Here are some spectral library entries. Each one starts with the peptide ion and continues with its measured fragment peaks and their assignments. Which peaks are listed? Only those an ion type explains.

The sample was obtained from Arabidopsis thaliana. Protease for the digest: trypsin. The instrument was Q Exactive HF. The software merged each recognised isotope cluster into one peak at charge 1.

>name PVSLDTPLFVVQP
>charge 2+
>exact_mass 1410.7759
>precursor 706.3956
mass       intensity  assignment
================================
101.071    9          imm(Q)
116.071    59         y1
120.081    59         imm(F)
169.133    9          a2
171.149    8          int(VV-CO)
197.128    8          b2
199.144    10         int(VV)
211.144    5          int(PL)
219.149    4          int(FV-CO)
226.119    50         y2-H2O
227.102    58         y2-NH3
228.134    37         int(VQ)
244.129    13         y2
247.144    5          int(FV)
266.149    3          b3-H2O
284.160    6          b3
326.170    5          y3-NH3
327.204    7          int(VVQ)
343.197    5          y3
358.212    11         int(PLF)
379.234    5          b4-H2O
397.245    4          b4
417.195    3          int(SLDT)
427.219    3          int(LDTP)
457.280    13         int(PLFV)
459.260    3          int(TPLF)
494.260    3          b5-H2O
512.271    18         b5
556.351    7          int(PLFVV)
595.308    17         b6-H2O
613.319    25         b6
684.407    5          int(PLFVVQ)
692.359    4          b7-H2O
710.371    23         b7
795.458    4          a8
805.447    11         b8-H2O
823.456    70         b8
942.526    9          a9
952.513    18         b9-H2O
970.524    100        b9
1041.603   3          a10
1051.579   9          b10-H2O
1069.593   45         b10
1168.663   4          b11
Conf.: 0.99

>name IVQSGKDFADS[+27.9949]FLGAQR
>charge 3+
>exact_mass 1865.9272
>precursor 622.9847
mass       intensity  assignment
================================
175.119    13         y1
185.165    75         a2
186.124    8          int(GK)
191.118    15         int(FA-CO)
213.160    29         b2
219.113    26         int(FA)
228.134    12         int(VQ)
341.218    8          b3
374.213    7          y3
431.236    100        y4
544.320    32         y5
691.392    10         y6
720.341    7          y13++
806.413    20         y7
818.888    19         y15-H2O++
868.431    15         y16-H2O++
921.440    22         y8
992.477    17         y9
1139.548   15         y10
1254.569   23         y11
1526.725   29         y14
1637.757   79         y15-NH3
1654.773   28         y15
1753.841   20         y16
Conf.: 0.90